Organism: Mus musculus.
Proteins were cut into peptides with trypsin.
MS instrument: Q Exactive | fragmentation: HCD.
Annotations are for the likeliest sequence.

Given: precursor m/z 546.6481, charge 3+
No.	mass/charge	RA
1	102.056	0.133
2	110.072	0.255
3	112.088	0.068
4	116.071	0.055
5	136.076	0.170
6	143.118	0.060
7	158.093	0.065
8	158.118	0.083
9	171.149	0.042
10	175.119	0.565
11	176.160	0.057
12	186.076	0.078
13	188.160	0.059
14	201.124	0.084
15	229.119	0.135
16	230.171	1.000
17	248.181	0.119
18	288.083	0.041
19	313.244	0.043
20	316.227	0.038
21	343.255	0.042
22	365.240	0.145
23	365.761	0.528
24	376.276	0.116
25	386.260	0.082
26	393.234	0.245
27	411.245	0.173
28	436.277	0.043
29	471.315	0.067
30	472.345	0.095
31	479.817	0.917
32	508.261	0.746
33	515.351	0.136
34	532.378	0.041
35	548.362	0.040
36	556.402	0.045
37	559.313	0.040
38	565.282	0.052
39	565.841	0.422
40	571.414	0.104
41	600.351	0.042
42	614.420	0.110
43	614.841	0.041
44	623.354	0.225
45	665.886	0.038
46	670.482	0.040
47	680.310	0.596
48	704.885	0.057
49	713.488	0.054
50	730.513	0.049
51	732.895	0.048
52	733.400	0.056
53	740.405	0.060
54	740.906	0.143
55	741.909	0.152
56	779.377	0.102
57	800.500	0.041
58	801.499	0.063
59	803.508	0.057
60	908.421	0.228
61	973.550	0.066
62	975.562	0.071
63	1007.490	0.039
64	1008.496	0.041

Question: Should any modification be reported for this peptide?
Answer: Modified: yes (a TMT 6/10/11-plex tag on the N-terminus, deamidation on N2 and a TMT 6/10/11-plex tag on K9).

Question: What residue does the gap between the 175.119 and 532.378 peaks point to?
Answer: It works out to 357.259, which fits lysine (K) with a TMT 6/10/11-plex tag (residue mass 357.258).

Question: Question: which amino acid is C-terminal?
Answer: Residue: arginine (R).

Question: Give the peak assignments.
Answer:
102.06,Imm-E
112.09,Imm-R-NH3
136.08,Imm-Y
158.09,y1-NH3
175.12,y1
201.12,internal VE-CO
229.12,internal VE
230.17,cleaved tag
288.08,internal N[Deamidated]GD
316.23,y3++
365.24,a1
365.76,y4++
393.23,b1
479.82,y6++
508.26,b2
515.35,y2-NH3
532.38,y2
556.40,internal VVK[TMT6plex]
565.28,b3
565.84,y8++
614.42,y3-NH3
614.84,y9-NH3++
623.35,y9++
680.31,b4
713.49,y4-NH3
730.51,y4
779.38,b5
908.42,b6
1007.49,b7
1008.50,b7 iso1

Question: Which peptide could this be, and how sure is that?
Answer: [TMT6plex]-YN[Deamidated]GDVEVVK[TMT6plex]R, confident, 99%

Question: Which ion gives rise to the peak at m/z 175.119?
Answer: It is y1 at m/z 175.119: the last residue (R), charge 1+.

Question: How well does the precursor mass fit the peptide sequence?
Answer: Since the calculated m/z is 546.6469, the error works out to +2.1 ppm.